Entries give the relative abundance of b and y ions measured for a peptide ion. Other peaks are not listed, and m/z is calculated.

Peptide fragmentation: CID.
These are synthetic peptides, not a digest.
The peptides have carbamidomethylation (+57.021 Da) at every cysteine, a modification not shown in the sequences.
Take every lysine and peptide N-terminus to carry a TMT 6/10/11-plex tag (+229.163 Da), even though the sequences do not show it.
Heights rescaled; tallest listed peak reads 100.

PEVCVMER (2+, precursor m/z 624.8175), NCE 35
175.119 2 y1
304.162 4 y2
435.202 7 y3
456.266 68 b2
534.270 11 y4
555.334 28 b3
694.301 26 y5
715.365 51 b4
793.370 73 y6
814.433 77 b5
922.412 10 y7
945.474 53 b6
1074.516 100 b7

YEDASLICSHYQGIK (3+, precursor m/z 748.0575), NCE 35
273.694 4 y3^2
337.724 2 y4^2
376.276 70 y1
393.234 8 b1
487.785 17 y6^2
489.360 24 y2
522.276 14 b2
531.301 8 y7^2
546.381 91 y3
611.316 26 y8^2
637.303 46 b3
667.858 8 y9^2
674.440 100 y4
703.335 42 b10^2
708.340 16 b4
724.400 23 y10^2
767.916 13 y11^2
784.866 66 b11^2
795.372 27 b5
803.435 49 y12^2
837.503 87 y5
848.896 79 b12^2
860.948 5 y13^2
877.406 37 b13^2
908.456 44 b6
925.469 14 y14^2
933.948 34 b14^2
974.562 13 y6
1021.540 79 b7
1061.594 20 y7
1181.571 27 b8
1221.625 14 y8
1268.603 27 b9

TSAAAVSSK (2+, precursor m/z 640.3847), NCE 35
331.218 10 b1
376.276 17 y1
396.245 1 y6^2
418.250 12 b2
463.308 20 y2
475.279 2 y8^2
489.287 25 b3
550.340 50 y3
560.324 36 b4
631.361 100 b5
649.408 26 y4
720.445 30 y5
730.430 35 b6
791.482 28 y6
817.462 12 b7
862.520 16 y7
904.494 5 b8
949.552 24 y8

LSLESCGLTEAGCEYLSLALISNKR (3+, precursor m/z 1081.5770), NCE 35
343.254 14 b1
367.230 10 y4^2
423.772 3 y5^2
430.286 22 b2
480.314 6 y6^2
515.832 14 y7^2
532.377 5 y2
543.370 24 b3
572.374 11 y8^2
615.890 17 y9^2
646.420 11 y3
672.413 70 b4
733.452 67 y4
753.964 36 y11^2
759.445 25 b5
818.485 11 y12^2
846.536 49 y5
898.501 13 y13^2
919.476 30 b6
927.011 36 y14^2
959.620 46 y6
962.530 90 y15^2
976.497 43 b7
1027.051 30 y16^2
1030.657 67 y7
1089.581 48 b8
1134.117 10 y18^2
1143.741 27 y8
1162.628 44 y19^2
1190.629 33 b9
1230.773 52 y9
1242.643 29 y20^2
1286.159 100 y21^2
1319.671 54 b10
1343.857 24 y10
1350.680 43 y22^2
1390.708 43 b11
1407.222 24 y23^2
1447.730 19 b12
1450.738 90 y24^2
1506.921 29 y11
1534.806 25 b24^2
1607.761 8 b13
1635.963 8 y12
1736.803 16 b14
1795.994 3 y13
1853.015 10 y14
1899.867 8 b15
1924.052 6 y15

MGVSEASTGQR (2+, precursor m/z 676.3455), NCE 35
303.178 1 y2
360.199 7 y3
361.211 37 b1
418.232 34 b2
461.247 9 y4
517.301 57 b3
548.279 16 y5
604.333 25 b4
619.316 100 y6
733.375 91 b5
748.358 15 y7
804.412 53 b6
835.390 73 y8
891.444 32 b7
934.459 20 y9
991.480 96 y10
992.492 57 b8
1049.513 13 b9
1177.572 34 b10

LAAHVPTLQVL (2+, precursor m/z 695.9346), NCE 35
343.254 2 b1
359.229 1 y3
361.232 2 b5^2
414.291 1 b2
460.282 3 b7^2
485.328 3 b3
516.824 10 b8^2
524.811 4 y10^2
573.361 1 y5
580.853 45 b9^2
622.387 21 b4
630.387 100 b10^2
670.413 23 y6
721.456 52 b5
769.482 3 y7
919.556 2 b7
1032.640 6 b8

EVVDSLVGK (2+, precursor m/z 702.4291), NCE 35
359.213 27 b1
376.276 9 y1
433.297 43 y2
458.281 27 b2
532.366 29 y3
557.350 22 b3
645.450 11 y4
672.377 100 b4
732.482 94 y5
759.409 17 b5
847.509 32 y6
872.493 23 b6
946.577 29 y7
971.561 28 b7
1028.583 6 b8
1045.646 22 y8

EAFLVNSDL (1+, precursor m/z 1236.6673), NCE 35
359.213 13 b1
430.250 35 b2
577.318 82 b3
690.402 100 b4
789.471 78 b5
807.425 3 y7
903.514 27 b6
990.546 13 b7
1105.573 42 b8